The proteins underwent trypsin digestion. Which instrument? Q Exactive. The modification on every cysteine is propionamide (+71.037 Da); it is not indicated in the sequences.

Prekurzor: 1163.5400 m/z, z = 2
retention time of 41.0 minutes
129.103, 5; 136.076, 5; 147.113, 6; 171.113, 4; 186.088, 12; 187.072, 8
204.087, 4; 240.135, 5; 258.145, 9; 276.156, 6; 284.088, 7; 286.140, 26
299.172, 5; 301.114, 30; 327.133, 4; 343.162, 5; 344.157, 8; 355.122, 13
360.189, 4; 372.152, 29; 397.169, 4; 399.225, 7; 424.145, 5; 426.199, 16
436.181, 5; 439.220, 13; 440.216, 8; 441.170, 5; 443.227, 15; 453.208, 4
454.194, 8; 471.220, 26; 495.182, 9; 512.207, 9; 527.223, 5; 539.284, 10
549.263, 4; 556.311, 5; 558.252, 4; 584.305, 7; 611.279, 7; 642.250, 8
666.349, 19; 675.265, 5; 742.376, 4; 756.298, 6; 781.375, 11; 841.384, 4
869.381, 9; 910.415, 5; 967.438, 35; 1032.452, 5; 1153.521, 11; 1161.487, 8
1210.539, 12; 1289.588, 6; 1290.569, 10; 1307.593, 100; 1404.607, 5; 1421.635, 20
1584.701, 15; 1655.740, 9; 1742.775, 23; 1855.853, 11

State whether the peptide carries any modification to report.
Nope.

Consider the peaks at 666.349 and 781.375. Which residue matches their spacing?
The gap comes to 115.026. The residue that fits is aspartate (D), residue mass 115.027.

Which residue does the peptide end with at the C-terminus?
K, that is, lysine.

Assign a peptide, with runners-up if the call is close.
GQDAVISAYNPGWGEDNLYEK
P(correct): 99%
Other contenders: -

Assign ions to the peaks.
y11	1307.593
y8	967.438
b3	301.114
b4	372.152
b5	471.220
DAV internal	286.140
y15	1742.775
y12	1421.635
y5	666.349
y13	1584.701
a5	443.227
y3	439.220
b4-NH3	355.122
y10	1210.539
b2	186.088
y6	781.375
y9	1153.521
y16	1855.853
y11-NH3	1290.569
y14	1655.740
y2-H2O	258.145
DA internal	187.072
a4	344.157
PGWGED internal	642.250
b5-NH3	454.194
b3-NH3	284.088
DAVI internal	399.225
b6	584.305
y11-H2O	1289.588
y1	147.113
y2	276.156
SAYN internal	436.181
imm. Y	136.076
y12-NH3	1404.607
y1-H2O	129.103
DNL internal	343.162
y7	910.415
a6	556.311
PGWGE internal	527.223
b5-H2O	453.208
b8	742.376
AV internal	171.113